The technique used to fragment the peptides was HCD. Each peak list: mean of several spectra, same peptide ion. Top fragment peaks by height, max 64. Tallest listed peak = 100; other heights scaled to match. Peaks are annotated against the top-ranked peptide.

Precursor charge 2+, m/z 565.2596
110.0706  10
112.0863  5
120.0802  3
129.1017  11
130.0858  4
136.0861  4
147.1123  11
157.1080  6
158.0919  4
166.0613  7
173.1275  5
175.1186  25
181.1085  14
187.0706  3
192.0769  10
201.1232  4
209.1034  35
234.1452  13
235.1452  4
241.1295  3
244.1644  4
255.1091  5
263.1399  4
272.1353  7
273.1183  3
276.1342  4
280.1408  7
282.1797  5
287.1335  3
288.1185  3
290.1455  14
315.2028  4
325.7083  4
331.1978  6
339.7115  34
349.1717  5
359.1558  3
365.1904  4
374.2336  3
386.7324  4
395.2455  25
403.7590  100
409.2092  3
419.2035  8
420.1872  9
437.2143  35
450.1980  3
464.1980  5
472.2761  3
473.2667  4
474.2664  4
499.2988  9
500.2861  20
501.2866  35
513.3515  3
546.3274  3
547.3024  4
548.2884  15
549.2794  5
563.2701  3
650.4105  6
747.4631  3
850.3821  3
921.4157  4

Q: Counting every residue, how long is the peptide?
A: A total of 11 residues.

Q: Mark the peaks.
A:
147.1123  y1+ +K
234.1452  y2+ +S
349.1717  y3+ +D
464.1980  y4+ +D
563.2701  y5+ +V
850.3821  y8+ +TGE
921.4157  y9+ +A
209.1034  b2+ +AH
280.1408  b3+ +A
129.1017  y1-H2O+
130.0858  y1-NH3+
181.1085  a2+
288.1185  int. TGE
359.1558  int. ATGE
110.0706  imm H
235.1452  y2+ isotope

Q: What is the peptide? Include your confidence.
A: AHATGEVDDSK
Probability correct: 0.99